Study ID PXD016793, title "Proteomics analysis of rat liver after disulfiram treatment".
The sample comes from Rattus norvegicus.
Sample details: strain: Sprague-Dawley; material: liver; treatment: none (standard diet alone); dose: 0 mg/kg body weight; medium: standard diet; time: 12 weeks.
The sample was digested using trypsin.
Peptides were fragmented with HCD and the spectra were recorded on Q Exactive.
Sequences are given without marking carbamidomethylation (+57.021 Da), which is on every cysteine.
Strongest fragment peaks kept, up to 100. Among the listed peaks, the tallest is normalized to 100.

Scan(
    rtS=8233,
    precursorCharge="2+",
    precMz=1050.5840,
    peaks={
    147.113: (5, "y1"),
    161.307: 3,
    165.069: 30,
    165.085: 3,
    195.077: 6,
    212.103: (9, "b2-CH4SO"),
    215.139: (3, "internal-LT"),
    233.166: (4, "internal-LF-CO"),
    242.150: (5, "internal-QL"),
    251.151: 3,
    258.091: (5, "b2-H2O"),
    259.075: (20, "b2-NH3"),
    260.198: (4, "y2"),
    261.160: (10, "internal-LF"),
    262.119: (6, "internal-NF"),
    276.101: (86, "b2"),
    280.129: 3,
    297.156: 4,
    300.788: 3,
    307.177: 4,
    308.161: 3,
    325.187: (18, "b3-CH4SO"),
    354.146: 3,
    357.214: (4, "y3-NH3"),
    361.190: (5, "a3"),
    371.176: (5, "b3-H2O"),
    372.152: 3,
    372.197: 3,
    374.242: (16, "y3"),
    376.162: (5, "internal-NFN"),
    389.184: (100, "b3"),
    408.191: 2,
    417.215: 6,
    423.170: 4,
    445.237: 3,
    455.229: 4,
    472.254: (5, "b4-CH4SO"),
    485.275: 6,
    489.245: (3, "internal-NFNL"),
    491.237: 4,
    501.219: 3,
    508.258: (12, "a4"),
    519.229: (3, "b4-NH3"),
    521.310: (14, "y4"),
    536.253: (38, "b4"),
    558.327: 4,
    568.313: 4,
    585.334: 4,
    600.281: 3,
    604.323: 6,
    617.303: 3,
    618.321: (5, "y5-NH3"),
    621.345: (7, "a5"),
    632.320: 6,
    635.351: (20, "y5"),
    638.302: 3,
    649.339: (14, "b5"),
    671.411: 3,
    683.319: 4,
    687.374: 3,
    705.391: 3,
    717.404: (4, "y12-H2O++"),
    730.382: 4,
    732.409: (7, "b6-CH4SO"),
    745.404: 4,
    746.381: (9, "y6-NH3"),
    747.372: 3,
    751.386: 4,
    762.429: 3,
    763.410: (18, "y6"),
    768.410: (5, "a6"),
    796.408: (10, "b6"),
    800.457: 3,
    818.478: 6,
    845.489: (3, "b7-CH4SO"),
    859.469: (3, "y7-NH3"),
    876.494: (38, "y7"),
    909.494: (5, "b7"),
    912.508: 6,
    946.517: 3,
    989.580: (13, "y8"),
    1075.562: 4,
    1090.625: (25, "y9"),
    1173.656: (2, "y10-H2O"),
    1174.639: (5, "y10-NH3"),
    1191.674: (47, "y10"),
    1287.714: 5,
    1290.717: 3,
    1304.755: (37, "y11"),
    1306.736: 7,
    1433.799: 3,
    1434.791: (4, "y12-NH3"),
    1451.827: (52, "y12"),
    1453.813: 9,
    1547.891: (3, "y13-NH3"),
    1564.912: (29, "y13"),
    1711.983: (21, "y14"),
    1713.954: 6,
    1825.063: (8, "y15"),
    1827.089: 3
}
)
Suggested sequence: M[Oxidation]QLFLFLTTILQNFNLK - 0.99
PTMs: oxidation on M1 | Chemical formula: C100H158N22O25S | Monoisotopic mass: 2099.1489 Da | Error: +2.2 ppm | Intensity explained: 78% | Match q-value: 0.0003 | Observed mass: 2099.153 Da | Residues the ladder does not order: M1-Q2